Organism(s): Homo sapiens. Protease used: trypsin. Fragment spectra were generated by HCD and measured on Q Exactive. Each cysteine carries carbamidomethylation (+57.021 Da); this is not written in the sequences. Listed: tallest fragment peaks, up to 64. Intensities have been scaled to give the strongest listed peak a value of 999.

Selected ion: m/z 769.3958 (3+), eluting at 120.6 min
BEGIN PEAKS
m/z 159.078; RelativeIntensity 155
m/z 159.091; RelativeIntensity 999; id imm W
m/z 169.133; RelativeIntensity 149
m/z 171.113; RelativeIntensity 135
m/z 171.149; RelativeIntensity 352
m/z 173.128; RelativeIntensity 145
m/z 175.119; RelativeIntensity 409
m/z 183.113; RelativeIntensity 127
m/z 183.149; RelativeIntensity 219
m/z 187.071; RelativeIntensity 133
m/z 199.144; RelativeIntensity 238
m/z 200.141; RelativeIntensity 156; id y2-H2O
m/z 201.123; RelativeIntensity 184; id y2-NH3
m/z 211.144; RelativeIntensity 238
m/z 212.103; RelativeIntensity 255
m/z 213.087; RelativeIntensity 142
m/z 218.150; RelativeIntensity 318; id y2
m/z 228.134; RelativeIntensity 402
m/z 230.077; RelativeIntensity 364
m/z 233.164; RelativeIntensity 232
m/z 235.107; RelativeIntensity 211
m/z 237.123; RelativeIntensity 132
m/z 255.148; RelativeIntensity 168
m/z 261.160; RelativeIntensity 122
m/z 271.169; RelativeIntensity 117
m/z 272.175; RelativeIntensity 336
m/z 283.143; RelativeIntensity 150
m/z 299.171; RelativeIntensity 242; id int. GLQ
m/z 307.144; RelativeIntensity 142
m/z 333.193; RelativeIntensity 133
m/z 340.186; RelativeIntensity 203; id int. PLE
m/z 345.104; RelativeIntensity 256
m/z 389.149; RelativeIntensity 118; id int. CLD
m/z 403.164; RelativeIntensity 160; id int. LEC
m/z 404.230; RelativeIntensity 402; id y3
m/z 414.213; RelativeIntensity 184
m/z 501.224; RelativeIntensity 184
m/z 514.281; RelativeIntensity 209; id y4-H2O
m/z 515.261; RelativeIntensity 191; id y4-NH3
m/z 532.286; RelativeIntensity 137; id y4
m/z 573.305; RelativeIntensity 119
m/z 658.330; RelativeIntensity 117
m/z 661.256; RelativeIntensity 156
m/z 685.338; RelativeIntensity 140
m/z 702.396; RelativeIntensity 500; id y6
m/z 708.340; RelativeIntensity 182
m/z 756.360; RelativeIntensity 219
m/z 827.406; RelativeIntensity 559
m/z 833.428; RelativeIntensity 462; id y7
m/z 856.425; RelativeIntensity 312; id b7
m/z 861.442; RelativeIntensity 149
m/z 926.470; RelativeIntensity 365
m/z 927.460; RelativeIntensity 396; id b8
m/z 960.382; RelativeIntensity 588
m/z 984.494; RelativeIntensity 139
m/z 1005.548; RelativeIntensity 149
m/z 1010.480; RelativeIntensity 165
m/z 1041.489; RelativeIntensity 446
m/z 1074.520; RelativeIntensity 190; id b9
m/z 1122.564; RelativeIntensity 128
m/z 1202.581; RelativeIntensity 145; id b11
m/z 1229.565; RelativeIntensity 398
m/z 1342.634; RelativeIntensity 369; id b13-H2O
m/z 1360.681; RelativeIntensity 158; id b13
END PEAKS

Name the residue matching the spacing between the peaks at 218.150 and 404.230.
Subtraction gives 186.080, which matches the residue mass of tryptophan (W) (186.079).

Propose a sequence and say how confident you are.
KPLECLDAFGATGIMGLQWAK
Confidence: near certain

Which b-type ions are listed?
b7, b8, b9, b11 and b13.

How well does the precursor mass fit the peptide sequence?
That is an error of +2.5 ppm, since the calculated m/z is 769.3939.